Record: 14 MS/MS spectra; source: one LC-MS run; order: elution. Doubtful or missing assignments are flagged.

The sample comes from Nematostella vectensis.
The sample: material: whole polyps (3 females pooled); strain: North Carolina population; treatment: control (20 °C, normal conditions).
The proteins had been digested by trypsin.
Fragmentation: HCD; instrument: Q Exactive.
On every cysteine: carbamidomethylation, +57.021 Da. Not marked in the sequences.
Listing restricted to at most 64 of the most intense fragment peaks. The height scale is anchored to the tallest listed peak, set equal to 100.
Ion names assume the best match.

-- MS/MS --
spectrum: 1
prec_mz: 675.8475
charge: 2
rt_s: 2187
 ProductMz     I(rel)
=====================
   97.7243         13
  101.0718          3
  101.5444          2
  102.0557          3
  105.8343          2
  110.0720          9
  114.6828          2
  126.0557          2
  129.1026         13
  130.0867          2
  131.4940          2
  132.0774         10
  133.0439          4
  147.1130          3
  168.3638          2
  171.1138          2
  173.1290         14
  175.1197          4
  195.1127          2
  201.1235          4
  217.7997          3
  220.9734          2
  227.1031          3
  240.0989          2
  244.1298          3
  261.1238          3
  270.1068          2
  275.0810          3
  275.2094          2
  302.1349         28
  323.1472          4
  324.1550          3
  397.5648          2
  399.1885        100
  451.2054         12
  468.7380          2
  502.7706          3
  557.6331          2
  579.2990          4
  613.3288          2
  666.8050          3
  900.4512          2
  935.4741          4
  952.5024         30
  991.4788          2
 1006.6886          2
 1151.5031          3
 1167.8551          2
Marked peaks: none
Suggested sequence: unknown

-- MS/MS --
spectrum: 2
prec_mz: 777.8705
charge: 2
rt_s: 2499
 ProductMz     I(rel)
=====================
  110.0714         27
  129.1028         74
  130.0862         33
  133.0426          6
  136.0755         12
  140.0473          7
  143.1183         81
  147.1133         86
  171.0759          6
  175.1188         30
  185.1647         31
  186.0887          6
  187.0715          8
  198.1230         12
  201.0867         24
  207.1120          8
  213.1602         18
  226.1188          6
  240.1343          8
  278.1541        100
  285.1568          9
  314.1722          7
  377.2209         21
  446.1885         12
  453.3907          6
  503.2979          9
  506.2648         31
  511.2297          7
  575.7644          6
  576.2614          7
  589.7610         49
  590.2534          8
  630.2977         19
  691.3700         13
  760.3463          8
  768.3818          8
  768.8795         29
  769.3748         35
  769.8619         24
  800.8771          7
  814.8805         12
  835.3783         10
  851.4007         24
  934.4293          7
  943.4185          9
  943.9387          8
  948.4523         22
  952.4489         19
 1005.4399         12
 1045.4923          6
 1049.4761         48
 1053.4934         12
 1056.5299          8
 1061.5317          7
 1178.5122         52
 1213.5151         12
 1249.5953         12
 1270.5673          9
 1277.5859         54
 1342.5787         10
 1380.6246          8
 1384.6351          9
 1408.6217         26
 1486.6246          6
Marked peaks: y1 +R 175.1188 | y4 +TQV 503.2979 | y6 +TS 691.3700 | y7 +C 851.4007 | y8 +T 952.4489 | y9 +T 1053.4934 | y10 +C 1213.5151 | y11 +E 1342.5787 | b2 +LV 213.1602 | b12 1380.6246 | y8-18 934.4293 | a2 185.1647 | imm C(cam) 133.0426
Suggested sequence: LVECTTCTSTQVR 90%
Bond coverage: 8 of 12
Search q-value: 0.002

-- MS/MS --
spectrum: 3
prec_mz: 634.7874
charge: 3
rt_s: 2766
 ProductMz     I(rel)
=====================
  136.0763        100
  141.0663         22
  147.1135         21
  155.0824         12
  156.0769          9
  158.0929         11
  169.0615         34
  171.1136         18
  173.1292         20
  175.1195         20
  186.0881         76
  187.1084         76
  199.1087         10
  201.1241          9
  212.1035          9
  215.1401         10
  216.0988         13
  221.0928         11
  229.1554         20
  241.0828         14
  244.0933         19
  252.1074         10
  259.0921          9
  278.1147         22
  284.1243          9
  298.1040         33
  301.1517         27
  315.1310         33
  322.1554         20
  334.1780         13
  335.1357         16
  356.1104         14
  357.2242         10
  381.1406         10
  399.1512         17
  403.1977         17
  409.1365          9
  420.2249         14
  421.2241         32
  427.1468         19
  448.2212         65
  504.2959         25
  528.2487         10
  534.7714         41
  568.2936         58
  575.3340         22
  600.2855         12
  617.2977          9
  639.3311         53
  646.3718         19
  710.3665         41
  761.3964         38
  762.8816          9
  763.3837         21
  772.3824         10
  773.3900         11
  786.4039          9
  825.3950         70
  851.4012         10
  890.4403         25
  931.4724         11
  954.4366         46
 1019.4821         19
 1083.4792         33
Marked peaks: none
Suggested sequence: unknown

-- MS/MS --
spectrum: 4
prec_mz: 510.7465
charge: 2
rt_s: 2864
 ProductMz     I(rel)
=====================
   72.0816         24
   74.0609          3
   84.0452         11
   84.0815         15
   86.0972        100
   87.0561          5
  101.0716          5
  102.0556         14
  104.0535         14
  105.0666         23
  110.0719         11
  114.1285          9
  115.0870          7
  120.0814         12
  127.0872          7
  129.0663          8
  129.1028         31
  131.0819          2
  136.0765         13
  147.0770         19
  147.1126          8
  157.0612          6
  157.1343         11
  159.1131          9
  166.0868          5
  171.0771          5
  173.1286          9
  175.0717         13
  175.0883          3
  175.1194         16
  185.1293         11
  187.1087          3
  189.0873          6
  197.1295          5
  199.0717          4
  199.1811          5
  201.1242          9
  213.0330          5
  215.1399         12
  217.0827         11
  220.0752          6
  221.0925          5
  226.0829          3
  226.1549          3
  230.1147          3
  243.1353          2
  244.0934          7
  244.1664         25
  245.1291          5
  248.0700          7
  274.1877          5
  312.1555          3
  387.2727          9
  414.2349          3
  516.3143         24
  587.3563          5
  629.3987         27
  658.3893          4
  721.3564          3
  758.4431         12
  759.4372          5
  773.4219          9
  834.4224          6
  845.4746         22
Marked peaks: y1 +K 147.1126 | y2 +P 244.1664 | y5 +PFV 587.3563 | y6 +A 658.3893 | y7 +D 773.4219 | b2 +SC 248.0700 | y1-18 129.1028 | y2-18 226.1549 | a2 220.0752 | imm V 72.0816 | imm K-17 84.0815 | imm F 120.0814
Suggested sequence: SCDAPFVPK 85%; anything else 15%
Bond coverage: 5 of 8
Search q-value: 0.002

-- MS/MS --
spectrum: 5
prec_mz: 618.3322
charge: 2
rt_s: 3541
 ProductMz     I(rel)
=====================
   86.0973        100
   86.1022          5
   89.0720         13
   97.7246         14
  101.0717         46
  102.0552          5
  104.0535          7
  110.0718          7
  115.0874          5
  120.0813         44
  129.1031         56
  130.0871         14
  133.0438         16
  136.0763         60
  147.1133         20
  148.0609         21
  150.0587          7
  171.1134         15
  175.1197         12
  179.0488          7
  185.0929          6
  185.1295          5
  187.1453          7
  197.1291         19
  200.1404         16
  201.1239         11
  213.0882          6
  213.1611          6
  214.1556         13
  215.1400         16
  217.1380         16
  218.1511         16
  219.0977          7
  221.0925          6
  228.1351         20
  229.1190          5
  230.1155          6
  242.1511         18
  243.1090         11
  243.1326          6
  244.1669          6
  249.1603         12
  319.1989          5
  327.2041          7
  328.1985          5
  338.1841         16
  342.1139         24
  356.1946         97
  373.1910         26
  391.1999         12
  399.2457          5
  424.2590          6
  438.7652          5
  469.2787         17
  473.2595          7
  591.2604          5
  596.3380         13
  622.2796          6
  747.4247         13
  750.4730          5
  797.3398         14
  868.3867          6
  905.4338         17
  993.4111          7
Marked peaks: none
Suggested sequence: not identified

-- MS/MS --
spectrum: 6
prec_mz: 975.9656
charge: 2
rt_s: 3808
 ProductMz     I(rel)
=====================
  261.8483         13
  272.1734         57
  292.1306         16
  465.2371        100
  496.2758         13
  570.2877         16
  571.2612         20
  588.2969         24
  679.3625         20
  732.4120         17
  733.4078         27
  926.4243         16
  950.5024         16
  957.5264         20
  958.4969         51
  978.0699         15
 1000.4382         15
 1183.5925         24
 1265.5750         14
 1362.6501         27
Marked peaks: none
Suggested sequence: unidentified

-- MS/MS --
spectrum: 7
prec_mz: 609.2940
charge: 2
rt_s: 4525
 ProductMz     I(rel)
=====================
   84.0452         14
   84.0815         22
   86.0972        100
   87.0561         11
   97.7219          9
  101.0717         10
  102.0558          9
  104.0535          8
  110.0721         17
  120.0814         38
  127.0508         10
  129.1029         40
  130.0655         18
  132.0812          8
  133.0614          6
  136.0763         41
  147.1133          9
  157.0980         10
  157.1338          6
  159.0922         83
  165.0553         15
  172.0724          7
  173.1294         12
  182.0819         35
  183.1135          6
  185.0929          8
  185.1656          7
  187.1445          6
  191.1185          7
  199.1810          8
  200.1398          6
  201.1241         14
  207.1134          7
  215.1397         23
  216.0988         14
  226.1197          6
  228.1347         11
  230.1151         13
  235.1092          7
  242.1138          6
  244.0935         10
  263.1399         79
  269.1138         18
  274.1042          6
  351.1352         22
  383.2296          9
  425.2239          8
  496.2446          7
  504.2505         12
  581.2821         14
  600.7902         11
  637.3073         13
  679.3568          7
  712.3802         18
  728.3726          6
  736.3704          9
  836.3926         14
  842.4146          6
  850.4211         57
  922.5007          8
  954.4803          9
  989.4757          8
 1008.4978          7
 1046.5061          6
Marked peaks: none
Suggested sequence: no reliable match

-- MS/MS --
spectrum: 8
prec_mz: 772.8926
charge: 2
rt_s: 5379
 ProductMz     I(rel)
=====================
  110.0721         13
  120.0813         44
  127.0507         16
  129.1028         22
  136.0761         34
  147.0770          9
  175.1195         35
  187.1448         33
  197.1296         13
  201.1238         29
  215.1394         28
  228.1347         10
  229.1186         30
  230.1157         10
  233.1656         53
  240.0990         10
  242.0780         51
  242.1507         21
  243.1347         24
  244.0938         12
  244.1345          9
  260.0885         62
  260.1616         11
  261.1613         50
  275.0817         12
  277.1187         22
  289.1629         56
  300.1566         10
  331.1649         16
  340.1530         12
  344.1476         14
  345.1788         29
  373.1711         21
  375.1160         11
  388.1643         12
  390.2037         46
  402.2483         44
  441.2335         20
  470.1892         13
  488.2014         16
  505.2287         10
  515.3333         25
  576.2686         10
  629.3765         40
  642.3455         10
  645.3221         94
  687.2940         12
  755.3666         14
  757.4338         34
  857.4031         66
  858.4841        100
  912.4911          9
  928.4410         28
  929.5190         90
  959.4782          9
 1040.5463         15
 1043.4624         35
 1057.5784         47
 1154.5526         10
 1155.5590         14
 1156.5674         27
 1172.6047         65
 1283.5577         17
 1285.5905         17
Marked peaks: none
Suggested sequence: no reliable match

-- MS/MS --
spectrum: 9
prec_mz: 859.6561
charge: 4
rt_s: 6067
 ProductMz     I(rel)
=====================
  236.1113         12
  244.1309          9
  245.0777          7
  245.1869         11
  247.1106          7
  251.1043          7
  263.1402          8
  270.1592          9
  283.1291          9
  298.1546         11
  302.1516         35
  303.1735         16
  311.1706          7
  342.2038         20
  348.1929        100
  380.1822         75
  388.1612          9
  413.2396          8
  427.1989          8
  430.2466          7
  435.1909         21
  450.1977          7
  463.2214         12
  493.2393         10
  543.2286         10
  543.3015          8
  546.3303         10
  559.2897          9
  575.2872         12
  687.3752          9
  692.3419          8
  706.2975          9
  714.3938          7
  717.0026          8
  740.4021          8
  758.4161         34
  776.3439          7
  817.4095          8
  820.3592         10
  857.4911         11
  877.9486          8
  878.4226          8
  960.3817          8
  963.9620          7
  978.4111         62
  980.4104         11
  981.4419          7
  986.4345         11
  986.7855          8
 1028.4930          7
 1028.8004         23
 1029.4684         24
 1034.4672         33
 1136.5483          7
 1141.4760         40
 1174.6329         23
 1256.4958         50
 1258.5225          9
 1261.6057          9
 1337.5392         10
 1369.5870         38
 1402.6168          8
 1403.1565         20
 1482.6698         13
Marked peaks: none
Suggested sequence: unknown

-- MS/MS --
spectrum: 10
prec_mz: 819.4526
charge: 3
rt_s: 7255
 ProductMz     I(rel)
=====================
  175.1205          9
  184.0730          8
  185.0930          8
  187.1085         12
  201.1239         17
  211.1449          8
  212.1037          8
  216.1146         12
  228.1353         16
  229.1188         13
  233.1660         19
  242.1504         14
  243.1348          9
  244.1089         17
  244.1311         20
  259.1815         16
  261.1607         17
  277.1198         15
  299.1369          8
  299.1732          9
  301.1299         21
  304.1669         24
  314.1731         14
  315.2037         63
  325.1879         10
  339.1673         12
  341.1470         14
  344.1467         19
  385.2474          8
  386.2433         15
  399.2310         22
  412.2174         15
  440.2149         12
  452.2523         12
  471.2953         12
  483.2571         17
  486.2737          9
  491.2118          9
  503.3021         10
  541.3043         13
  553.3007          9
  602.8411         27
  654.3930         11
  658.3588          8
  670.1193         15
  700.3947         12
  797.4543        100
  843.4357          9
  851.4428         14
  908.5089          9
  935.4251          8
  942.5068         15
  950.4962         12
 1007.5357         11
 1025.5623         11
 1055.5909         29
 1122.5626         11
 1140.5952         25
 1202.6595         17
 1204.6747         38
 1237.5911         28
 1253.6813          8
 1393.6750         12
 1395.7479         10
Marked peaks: none
Suggested sequence: no confident match

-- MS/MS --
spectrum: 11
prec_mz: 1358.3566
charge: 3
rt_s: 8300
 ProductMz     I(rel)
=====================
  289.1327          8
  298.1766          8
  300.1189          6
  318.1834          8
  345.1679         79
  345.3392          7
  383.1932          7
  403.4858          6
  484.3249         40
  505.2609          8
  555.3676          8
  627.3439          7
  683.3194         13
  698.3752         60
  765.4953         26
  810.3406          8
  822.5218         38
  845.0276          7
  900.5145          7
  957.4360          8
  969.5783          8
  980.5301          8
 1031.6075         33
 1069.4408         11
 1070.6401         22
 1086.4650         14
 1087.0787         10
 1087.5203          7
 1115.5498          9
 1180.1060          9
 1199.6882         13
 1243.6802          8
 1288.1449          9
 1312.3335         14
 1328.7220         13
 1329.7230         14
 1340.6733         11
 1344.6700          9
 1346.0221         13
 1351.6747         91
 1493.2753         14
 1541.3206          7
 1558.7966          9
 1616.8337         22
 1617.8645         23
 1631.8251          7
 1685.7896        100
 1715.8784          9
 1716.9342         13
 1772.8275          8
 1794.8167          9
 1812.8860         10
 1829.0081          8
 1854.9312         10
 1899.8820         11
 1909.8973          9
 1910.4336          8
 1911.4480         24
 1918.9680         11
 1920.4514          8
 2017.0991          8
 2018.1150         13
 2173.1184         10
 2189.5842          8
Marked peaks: none
Suggested sequence: not identified

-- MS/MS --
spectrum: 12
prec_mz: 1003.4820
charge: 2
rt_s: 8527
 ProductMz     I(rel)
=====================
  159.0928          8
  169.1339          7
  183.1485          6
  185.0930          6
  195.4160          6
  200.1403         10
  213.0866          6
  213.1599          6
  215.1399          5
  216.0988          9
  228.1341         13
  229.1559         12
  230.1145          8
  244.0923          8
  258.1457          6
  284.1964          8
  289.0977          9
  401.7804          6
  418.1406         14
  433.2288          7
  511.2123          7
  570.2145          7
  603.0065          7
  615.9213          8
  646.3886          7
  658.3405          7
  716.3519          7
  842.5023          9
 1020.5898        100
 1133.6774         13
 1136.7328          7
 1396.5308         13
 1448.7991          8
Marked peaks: none
Suggested sequence: unknown

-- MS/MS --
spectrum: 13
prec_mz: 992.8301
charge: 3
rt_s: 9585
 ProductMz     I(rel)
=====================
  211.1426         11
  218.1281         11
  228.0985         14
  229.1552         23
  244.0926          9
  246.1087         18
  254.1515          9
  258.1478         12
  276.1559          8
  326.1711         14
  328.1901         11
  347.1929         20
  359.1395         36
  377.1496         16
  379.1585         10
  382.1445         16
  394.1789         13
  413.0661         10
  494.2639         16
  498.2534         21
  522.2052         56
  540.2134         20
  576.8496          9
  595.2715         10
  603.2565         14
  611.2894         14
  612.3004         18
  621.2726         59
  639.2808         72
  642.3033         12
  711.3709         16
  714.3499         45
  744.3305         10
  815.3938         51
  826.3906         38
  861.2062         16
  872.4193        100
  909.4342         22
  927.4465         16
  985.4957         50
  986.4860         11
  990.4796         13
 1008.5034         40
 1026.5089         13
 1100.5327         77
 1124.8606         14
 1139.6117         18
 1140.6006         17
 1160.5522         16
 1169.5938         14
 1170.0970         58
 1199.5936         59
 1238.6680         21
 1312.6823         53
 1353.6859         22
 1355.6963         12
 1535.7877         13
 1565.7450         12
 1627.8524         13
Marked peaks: none
Suggested sequence: no confident match

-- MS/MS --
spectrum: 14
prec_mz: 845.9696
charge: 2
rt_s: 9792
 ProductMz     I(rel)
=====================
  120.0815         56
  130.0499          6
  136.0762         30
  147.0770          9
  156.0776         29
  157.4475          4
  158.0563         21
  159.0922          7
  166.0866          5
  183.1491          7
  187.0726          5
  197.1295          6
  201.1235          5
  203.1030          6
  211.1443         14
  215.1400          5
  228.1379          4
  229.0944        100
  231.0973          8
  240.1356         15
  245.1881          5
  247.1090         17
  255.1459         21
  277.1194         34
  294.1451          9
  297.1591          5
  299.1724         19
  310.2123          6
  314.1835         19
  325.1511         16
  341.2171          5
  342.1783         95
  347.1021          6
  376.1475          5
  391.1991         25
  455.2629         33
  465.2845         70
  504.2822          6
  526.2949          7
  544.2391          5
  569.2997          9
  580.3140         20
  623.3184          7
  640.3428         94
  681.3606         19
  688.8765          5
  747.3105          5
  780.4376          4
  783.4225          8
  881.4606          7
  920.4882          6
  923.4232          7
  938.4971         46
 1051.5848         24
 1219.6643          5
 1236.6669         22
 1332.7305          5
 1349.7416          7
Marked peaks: none
Suggested sequence: unknown